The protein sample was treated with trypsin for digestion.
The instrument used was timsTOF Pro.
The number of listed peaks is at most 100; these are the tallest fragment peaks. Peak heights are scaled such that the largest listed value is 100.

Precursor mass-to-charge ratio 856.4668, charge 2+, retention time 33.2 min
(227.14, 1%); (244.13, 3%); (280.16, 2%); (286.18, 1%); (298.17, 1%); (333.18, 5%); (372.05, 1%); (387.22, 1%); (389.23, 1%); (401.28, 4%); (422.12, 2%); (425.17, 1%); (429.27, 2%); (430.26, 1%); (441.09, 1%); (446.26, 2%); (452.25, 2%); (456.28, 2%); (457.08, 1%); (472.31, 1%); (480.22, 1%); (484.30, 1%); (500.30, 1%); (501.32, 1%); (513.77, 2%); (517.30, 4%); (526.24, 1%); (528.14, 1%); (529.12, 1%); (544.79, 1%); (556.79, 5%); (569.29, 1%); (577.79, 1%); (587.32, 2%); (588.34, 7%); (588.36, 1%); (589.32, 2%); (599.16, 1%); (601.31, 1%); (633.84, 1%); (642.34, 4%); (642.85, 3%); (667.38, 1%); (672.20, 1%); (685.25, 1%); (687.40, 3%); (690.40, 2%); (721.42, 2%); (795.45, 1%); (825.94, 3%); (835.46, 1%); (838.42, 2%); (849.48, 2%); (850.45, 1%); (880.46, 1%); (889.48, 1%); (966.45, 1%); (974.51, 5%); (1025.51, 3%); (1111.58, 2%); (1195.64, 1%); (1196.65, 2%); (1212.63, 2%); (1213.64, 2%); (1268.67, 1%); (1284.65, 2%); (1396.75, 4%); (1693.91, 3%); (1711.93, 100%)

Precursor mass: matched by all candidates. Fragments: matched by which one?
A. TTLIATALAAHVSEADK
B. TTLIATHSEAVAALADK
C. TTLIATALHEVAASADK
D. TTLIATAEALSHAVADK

TTLIATHSEAVAALADK, choice B. Compare the matched b and y ions: 7 for A, 15 for B, 7 for C and 7 for D.

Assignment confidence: 99%
Identified fragments:
| m/z | ion |
|---|---|
| 1711.93 | parent+ |
| 588.34 | y6+ |
| 974.51 | y10+ |
| 333.18 | y3+ |
| 1396.75 | y14+ |
| 401.28 | a4+ |
| 642.34 | y13++ |
| 517.30 | y5+ |
| 1025.51 | b10+ |
| 244.13 | y2-H2O+ |
| 687.40 | y7+ |
| 589.32 | b12-H2O++ |
| 429.27 | b4+ |
| 446.26 | y4+ |
| 1111.58 | y11+ |
| 1212.63 | y12+ |
| 286.18 | internal IAT |
| 1195.64 | b12+ |
| 633.84 | b13++ |
| 500.30 | b5+ |
| 298.17 | b3-H2O+ |